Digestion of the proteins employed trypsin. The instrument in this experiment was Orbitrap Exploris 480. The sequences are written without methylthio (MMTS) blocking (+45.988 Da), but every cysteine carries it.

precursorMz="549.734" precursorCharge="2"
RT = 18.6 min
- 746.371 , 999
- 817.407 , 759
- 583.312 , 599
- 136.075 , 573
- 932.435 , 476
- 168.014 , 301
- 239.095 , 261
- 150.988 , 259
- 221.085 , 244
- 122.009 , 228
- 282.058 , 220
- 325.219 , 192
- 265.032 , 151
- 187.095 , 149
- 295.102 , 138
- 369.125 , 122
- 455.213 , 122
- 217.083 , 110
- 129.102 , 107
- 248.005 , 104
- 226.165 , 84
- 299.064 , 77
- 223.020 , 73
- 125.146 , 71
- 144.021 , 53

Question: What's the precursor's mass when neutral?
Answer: 1097.453 Da, which is the difference m/z − 1.00728 multiplied by 2.

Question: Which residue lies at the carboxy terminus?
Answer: The residue is cysteine (C).

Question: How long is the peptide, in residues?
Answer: Length: 9 residues.

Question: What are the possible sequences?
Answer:
  KPVEEYANC, 0.99

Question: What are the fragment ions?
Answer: imm(Y) = 136.075, y_1+ = 168.014, y_2-NH3+ = 265.032, y_2+ = 282.058, b_3+ = 325.219, int PVEE = 455.213, b_5+ = 583.312, b_6+ = 746.371, b_7+ = 817.407

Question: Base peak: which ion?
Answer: The ion observed at m/z 746.371 is b_6+. It represents the first 6 residues (KPVEEY), charge 1+.

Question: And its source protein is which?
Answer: Serotransferrin (TF, P02787), residues 588 to 596.

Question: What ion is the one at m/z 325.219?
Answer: m/z 325.219: b_3+, the first 3 residues (KPV), charge 1+.